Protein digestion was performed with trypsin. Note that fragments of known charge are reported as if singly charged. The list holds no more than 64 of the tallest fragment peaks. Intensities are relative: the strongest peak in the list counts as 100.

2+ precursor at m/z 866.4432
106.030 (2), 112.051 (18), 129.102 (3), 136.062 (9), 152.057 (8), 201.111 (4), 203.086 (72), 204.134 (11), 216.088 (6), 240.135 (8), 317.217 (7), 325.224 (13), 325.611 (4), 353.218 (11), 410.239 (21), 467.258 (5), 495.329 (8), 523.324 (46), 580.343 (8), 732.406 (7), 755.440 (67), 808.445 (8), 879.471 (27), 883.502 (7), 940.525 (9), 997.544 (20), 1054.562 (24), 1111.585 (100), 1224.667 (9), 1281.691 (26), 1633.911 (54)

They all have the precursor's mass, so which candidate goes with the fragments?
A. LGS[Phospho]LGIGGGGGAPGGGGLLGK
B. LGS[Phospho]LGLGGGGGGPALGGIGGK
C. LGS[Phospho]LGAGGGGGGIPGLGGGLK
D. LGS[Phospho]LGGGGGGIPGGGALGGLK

Answer: A
Ion types: b and y; matched: 10 for A, 8 for B, 3 for C and 3 for D.

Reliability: 0.99
Fragment matches:
129.102 y1-H2O
204.134 y2
240.135 b3-H3PO4
317.217 y3
353.218 b4-H3PO4
410.239 b5-H3PO4
523.324 b6-H3PO4
580.343 b7-H3PO4
732.406 y19-H3PO4^2
755.440 y9
879.471 b12-H3PO4
883.502 y11
940.525 y12
997.544 y13
1054.562 y14
1111.585 y15
1224.667 y16
1281.691 y17